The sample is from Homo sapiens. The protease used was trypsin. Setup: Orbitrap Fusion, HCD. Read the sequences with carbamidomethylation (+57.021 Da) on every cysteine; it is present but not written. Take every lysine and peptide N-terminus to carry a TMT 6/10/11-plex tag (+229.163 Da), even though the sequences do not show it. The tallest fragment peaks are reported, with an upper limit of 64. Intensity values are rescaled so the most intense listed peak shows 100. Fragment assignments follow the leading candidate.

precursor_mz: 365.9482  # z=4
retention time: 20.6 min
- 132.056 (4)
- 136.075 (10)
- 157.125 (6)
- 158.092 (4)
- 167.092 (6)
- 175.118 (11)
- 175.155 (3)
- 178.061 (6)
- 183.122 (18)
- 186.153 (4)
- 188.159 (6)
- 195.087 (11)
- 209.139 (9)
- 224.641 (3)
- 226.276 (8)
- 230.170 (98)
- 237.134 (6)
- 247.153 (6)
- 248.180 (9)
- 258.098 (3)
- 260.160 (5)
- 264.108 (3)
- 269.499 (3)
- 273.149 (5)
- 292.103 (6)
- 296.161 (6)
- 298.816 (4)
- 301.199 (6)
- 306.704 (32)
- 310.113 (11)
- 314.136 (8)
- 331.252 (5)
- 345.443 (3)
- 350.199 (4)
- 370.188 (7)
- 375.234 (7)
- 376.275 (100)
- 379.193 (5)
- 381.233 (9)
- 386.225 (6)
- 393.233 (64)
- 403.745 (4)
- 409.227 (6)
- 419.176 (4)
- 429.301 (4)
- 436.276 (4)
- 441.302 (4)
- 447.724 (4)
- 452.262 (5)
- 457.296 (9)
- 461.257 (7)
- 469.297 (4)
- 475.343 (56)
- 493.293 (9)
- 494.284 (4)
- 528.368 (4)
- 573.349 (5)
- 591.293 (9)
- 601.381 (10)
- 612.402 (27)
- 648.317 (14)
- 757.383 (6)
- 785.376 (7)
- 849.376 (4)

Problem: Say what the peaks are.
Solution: y1+ +K 376.275, y2+ +V 475.343, y3+ +H 612.402, y3++ 306.704, y4++ +H 375.234, y5++ +G 403.745, y5+++ 269.499, y6++ +D 461.257, b1+ +Y 393.233, b5+ 849.376, b3-CH4SO+ 591.293, b4-CH4SO+ 648.317, b5-CH4SO+ 785.376, GH-CO internal 167.092, GH internal 195.087, HV-CO internal 209.139, HV internal 237.134, DGH internal 310.113, imm(Y) 136.075, tag ion 230.170

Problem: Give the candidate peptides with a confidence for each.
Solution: YM(ox)DGHHVK
How sure: very strong, 99%

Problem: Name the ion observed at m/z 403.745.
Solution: The peak at m/z 403.745 is assigned to y5++, which represents the last 5 residues (GHHVK), charge 2+.